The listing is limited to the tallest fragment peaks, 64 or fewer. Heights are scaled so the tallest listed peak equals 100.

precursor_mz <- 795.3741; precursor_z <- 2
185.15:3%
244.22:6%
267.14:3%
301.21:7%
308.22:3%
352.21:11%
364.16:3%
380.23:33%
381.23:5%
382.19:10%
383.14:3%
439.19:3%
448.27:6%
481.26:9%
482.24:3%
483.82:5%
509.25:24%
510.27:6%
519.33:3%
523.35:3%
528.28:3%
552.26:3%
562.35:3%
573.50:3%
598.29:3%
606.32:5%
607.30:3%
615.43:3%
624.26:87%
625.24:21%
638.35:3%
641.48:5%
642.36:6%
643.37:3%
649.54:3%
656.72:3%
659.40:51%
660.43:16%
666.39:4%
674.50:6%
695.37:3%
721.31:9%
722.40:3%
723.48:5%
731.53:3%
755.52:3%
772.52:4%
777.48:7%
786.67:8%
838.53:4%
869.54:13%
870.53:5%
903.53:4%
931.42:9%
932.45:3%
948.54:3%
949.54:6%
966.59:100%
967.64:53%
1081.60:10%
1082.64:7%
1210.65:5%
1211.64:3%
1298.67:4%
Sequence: [-17.0265]-QMHEDPPIPNFGPK [0.99]
Mods: cyclisation to pyroglutamate on the N-terminus
Molecular formula: C72H104N18O21S
Monoisotopic mass: 1588.7344 Da
Error: -0.5 ppm
Intensity explained: 83%
Backbone bonds with an ion: 10 of 13
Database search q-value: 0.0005
Neutral mass: 1588.734 Da
Residues whose order the peaks leave open: Q1-H3, P13-K14
Labelled peaks: {"y2": 244.22, "y3": 301.21, "a3": 352.21, "b3": 380.23, "b3 13C": 381.23, "y4": 448.27, "a4": 481.26, "y9²⁺": 483.82, "b4": 509.25, "b4 13C": 510.27, "y5": 562.35, "b5-H2O": 606.32, "b5": 624.26, "b5 13C": 625.24, "y6-H2O": 641.48, "y6-NH3": 642.36, "y6-NH3 13C": 643.37, "y6": 659.40, "y6 13C": 660.43, "b6": 721.31, "b6 13C": 722.40, "y7-NH3": 755.52, "y7": 772.52, "y8": 869.54, "y8 13C": 870.53, "b8": 931.42, "b8 13C": 932.45, "y9-H2O": 948.54, "y9-NH3": 949.54, "y9": 966.59, "y9 13C": 967.64, "y10": 1081.60, "y10 13C": 1082.64, "y11": 1210.65, "y11 13C": 1211.64}

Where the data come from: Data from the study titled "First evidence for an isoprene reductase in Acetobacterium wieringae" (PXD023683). Conditions of this sample: organism: enrichment culture (Acetobacterium wieringae and Comamonas sp.); material: cells; medium: H2/bicarbonate minimal medium; treatment: isoprene; time: 10 days. The peptides result from digestion with trypsin. Instrument = Orbitrap Fusion Lumos; fragmentation = HCD. Fragment tolerance: 0.5 m/z.